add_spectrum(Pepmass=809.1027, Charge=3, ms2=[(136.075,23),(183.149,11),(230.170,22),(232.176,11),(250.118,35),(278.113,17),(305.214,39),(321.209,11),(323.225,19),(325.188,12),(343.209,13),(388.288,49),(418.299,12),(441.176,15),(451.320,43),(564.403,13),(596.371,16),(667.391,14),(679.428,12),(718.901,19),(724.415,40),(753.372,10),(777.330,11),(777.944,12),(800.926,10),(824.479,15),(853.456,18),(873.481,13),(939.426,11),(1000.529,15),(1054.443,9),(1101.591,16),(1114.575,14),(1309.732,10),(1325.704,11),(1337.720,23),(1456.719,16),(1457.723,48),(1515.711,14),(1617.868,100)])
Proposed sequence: NYYK(tmtpro)VEPLNFEGSEK(tmtpro) [0.99]
Modified residues: a TMTpro tag on K4 and a TMTpro tag on K15; Calculated monoisotopic mass: 2424.2822 Da; Precursor mass error: +1.7 ppm; Protein match: Beta-hexosaminidase subunit beta (Hexb, P20060); Observed mass: 2424.286 Da; Order taken from the database: N1-Y2, V5-E6, P7-L8, S13-E14
Peak labels: y(1) 451.320, y(3) 667.391, y(4) 724.415, y(5) 853.456, y(6) 1000.529, y(7) 1114.575, b(2) 278.113, b(3) 441.176, b(4) 873.481, b(6) 1101.591, a(2) 250.118, PLN internal 325.188, YK(tmtpro)VE internal 824.479, Imm-Y 136.075, intact tag 305.214

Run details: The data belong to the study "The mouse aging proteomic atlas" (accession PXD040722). Sample from Mus musculus. Conditions of this sample: strain: C57BL/6J; genotype: wild type; mixed in run: ages 6, 15, 24 and 30 months. The proteins were cleaved with trypsin. The mass spectrometer used for acquisition was Orbitrap Fusion Lumos.